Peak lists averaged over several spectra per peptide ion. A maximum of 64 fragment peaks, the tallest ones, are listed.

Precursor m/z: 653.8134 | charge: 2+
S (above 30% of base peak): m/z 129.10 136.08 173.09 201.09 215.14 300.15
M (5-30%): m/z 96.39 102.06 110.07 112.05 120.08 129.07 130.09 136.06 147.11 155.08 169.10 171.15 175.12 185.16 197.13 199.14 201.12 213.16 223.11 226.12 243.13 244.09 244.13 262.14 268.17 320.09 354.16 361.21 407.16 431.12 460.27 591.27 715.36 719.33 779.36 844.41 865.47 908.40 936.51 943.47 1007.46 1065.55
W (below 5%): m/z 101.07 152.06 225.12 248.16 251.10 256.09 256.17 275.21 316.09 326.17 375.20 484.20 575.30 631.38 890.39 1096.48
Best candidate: AEVVEGM(+15.99)DVVDK
Conf.: 99%
Chemical formula: C54H91N13O22S | Intensity explained: 48% | Residues whose order the peaks leave open: A1-E2, G6-M7
Assigned peaks: 102.06 is immonium E; 129.10 is y(1)-H2O; 130.09 is y(1)-NH3; 147.11 is y(1); 173.09 is a(2); 201.09 is b(2); 244.13 is y(2)-H2O; 262.14 is y(2); 300.15 is b(3); 320.09 is int. GM(+15.99)D; 361.21 is y(3); 460.27 is y(4); 575.30 is y(5); 715.36 is y(7)-CH4SO; 779.36 is y(7); 844.41 is y(8)-CH4SO; 890.39 is y(8)-H2O; 908.40 is y(8); 943.47 is y(9)-CH4SO; 1007.46 is y(9)

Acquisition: Species of origin: Escherichia coli. Fragmentation used: HCD.